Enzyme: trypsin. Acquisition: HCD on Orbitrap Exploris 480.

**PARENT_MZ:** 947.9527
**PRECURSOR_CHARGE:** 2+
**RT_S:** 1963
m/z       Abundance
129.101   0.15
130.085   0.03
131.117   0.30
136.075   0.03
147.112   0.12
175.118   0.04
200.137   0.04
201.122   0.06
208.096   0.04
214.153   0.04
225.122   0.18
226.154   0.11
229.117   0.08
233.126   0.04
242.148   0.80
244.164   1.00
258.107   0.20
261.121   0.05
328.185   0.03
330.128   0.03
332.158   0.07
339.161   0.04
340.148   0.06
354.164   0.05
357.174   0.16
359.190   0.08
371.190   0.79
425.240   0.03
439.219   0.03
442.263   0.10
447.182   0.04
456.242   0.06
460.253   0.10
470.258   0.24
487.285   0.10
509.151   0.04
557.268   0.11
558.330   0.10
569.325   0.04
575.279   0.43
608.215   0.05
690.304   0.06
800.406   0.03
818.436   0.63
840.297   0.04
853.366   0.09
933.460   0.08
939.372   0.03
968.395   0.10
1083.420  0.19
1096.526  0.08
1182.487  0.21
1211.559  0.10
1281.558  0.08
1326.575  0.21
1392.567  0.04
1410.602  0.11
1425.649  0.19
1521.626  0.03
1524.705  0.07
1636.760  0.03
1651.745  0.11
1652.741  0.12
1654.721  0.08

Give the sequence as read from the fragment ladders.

The precursor has m/z 947.9527 and charge 2+, which gives a neutral mass of 1893.891 Da.

In the y series, reading runs from the C-terminus and begins at water plus a proton (19.018):
y1 147.112: +128.094 = K
y2 244.164: +97.052 = P
y3 359.190: +115.026 = D
y4 487.285: +128.095 = K
y ion 818.436: +331.151 = an unassigned stretch
y ion 933.460: +115.024 = D
y ion 1096.526: +163.066 = Y
y ion 1211.559: +115.033 = D
y ion 1326.575: +115.016 = D
y ion 1425.649: +99.074 = V
y ion 1524.705: +99.056 = V
From: last y ion; to: whole peptide (MH+); difference: 370.19 = an unassigned stretch

b ladder from the N-terminus, baseline proton = 1.007:
b2 242.148: +241.141 = a gap that fits L/I + Q (order open)
b3 371.190: +129.042 = E
b4 470.258: +99.068 = V
b5 569.325: +99.067 = V
b ion 1651.745: +1082.420 = an unassigned stretch
Delta (MH+ - H2O - last b): 225.14 = a gap that fits K + P (order open)

Sequence with mass gaps: {241.141}EVVDDYD{331.151}KDPK.

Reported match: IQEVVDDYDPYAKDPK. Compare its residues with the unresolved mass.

241.141 = IQ (calculated 241.143)
331.151 = PYA (calculated 331.153)
The peptide's calculated mass is 1893.900 Da.

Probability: 0.99
Peak labels:
  129.101 y1-H2O
  130.085 y1-NH3
  136.075 immonium Y
  147.112 y1
  200.137 internal-AK
  201.122 internal-EV-CO
  214.153 a2
  225.122 b2-NH3
  226.154 y2-H2O
  229.117 internal-EV
  233.126 internal-PY-CO
  242.148 b2
  244.164 y2
  258.107 internal-QE
  261.121 internal-PY
  328.185 internal-EVV
  330.128 internal-VDD
  332.158 internal-PYA
  339.161 internal-QEV-H2O
  354.164 b3-NH3
  357.174 internal-QEV
  359.190 y3
  371.190 b3
  442.263 a4
  447.182 internal-DPYA
  456.242 internal-QEVV
  460.253 internal-PYAK
  470.258 b4
  487.285 y4
  509.151 internal-DDYD
  569.325 b5
  575.279 internal-PYAKD
  818.436 y7
  933.460 y8
  1096.526 y9
  1211.559 y10
  1326.575 y11
  1425.649 y12
  1524.705 y13
  1651.745 b14
  1652.741 b14 M+1